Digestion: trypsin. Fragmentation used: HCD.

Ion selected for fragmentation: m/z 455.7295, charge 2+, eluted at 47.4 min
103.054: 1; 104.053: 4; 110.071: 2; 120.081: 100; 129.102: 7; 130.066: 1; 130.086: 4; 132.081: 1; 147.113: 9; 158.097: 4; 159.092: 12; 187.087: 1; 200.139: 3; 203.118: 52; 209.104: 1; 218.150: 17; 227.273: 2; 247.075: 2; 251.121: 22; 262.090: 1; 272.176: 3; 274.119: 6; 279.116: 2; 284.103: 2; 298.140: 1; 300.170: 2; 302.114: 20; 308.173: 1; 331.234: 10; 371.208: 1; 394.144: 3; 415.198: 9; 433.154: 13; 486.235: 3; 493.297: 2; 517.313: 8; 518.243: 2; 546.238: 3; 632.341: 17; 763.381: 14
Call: FMDWLAK
P(correct): 99%
Modifications: none
Calculated mass: 909.4419 Da
Mass error: +2.8 ppm
Matched intensity: 79%
Precursor neutral mass: 909.444 Da
Specificity: one end was not made by the enzyme
Annotation: 104.053 [imm. M]; 120.081 [imm. F]; 129.102 [y1-H2O]; 130.086 [y1-NH3]; 147.113 [y1]; 159.092 [imm. W]; 200.139 [y2-H2O]; 218.150 [y2]; 247.075 [internal MD]; 251.121 [a2]; 272.176 [internal WL-CO]; 274.119 [internal DW-CO]; 279.116 [b2]; 300.170 [internal WL]; 302.114 [internal DW]; 331.234 [y3]; 371.208 [internal WLA]; 394.144 [b3]; 415.198 [internal DWL]; 433.154 [internal MDW]; 486.235 [internal DWLA]; 517.313 [y4]; 546.238 [internal MDWL]; 632.341 [y5]; 763.381 [y6]